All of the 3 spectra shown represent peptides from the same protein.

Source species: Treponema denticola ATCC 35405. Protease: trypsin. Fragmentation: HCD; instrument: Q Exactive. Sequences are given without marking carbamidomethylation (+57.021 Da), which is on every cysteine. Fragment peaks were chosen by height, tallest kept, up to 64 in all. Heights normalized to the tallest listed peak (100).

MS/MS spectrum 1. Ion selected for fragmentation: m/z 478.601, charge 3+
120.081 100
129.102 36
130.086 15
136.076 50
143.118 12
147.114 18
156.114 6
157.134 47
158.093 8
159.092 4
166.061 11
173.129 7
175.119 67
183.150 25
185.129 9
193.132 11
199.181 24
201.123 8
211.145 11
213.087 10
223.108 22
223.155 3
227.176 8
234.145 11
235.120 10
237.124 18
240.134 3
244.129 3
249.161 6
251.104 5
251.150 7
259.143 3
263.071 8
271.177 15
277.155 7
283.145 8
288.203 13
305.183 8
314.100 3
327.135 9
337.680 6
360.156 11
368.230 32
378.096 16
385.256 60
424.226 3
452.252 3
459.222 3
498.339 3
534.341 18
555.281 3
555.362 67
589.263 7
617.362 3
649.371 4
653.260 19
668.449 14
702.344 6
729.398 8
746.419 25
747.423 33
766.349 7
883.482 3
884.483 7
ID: FKDM(ox)DLIGIPIR
ID confidence: very strong
Alternative assignments: -
Annotation:
m/z 120.081: immonium F
m/z 158.093: y(1)-NH3
m/z 175.119: y(1)
m/z 183.150: int(IP-CO)
m/z 193.132: y(3)++
m/z 199.181: int(LI-CO)
m/z 211.145: int(IP)
m/z 227.176: int(LI)
m/z 244.129: int(KD)
m/z 259.143: b(2)-NH3
m/z 263.071: int(DM(ox))
m/z 271.177: y(2)-NH3
m/z 288.203: y(2)
m/z 327.135: b(5)++
m/z 368.230: y(3)-NH3
m/z 378.096: int(DM(ox)D)
m/z 385.256: y(3)
m/z 498.339: y(4)
m/z 555.362: y(5)
m/z 589.263: b(5)-CH4SO
m/z 653.260: b(5)
m/z 668.449: y(6)
m/z 702.344: b(6)-CH4SO
m/z 766.349: b(6)
Probable co-eluting peptide: ALSYIHPDFVIR, 3+, precursor 477.60. Ions: b(2) 185.129, y(4) 534.341, y(5) 649.371, y(6) 746.419, y(7) 883.482

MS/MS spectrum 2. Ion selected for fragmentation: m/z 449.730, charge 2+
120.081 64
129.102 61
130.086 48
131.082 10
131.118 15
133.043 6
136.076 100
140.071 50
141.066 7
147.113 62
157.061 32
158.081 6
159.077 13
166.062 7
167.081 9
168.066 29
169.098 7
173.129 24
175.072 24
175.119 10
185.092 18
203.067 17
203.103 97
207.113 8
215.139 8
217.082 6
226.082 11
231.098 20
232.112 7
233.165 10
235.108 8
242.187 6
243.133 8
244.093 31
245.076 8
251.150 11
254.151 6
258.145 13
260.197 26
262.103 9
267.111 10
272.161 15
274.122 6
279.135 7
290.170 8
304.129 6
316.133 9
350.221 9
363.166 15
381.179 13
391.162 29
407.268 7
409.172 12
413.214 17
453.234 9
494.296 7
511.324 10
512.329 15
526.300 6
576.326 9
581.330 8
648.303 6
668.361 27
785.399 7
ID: TESSSFIK
ID confidence: very strong
Alternative assignments: -
Annotation:
m/z 120.081: immonium F
m/z 129.102: y(1)-H2O
m/z 130.086: y(1)-NH3
m/z 147.113: y(1)
m/z 203.103: a(2)
m/z 231.098: b(2)
m/z 242.187: y(2)-H2O
m/z 244.093: int(SSS-H2O)
m/z 260.197: y(2)
m/z 262.103: int(SSS)
m/z 407.268: y(3)
m/z 409.172: int(SSSF)
m/z 494.296: y(4)
m/z 581.330: y(5)
m/z 668.361: y(6)

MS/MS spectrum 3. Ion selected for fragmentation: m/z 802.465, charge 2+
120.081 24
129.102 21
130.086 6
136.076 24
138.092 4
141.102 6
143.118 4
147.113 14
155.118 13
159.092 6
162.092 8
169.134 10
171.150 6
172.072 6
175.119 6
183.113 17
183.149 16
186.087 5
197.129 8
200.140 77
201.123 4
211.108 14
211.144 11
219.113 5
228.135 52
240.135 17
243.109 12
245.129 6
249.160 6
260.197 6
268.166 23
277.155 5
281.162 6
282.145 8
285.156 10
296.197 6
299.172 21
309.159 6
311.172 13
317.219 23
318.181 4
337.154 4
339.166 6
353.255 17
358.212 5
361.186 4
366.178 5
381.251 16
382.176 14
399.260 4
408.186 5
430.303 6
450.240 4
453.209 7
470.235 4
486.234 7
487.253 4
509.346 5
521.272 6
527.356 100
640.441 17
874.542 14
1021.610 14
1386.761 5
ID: NLANGLFAYLPLGLK
ID confidence: very strong
Alternative assignments: -
Annotation:
m/z 120.081: immonium F
m/z 129.102: y(1)-H2O
m/z 130.086: y(1)-NH3
m/z 136.076: immonium Y
m/z 147.113: y(1)
m/z 172.072: int(NG)
m/z 183.149: int(LP-CO)
m/z 186.087: int(AN)
m/z 200.140: a(2)
m/z 211.108: b(2)-NH3
m/z 211.144: int(LP)
m/z 219.113: int(FA)
m/z 228.135: b(2)
m/z 243.109: int(ANG)
m/z 249.160: int(YL-CO)
m/z 260.197: y(2)
m/z 268.166: int(PLG)
m/z 277.155: int(YL)
m/z 281.162: b(3)-H2O
m/z 282.145: b(3)-NH3
m/z 285.156: int(NGL)
m/z 299.172: b(3)
m/z 317.219: y(3)
m/z 318.181: int(GLF)
m/z 381.251: int(LPLG)
m/z 382.176: int(FAY)
m/z 430.303: y(4)
m/z 453.209: b(5)-NH3
m/z 470.235: b(5)
m/z 527.356: y(5)
m/z 640.441: y(6)
m/z 874.542: y(8)
m/z 1021.610: y(9)

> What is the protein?
Proline--tRNA ligase (proS, Q73KJ8).

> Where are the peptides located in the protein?
NLANGLFAYLPLGLK (34-48), TESSSFIK (277-284), FKDMDLIGIPIR (539-550).

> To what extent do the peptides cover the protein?
Sequence coverage: 35/595 residues, 6%.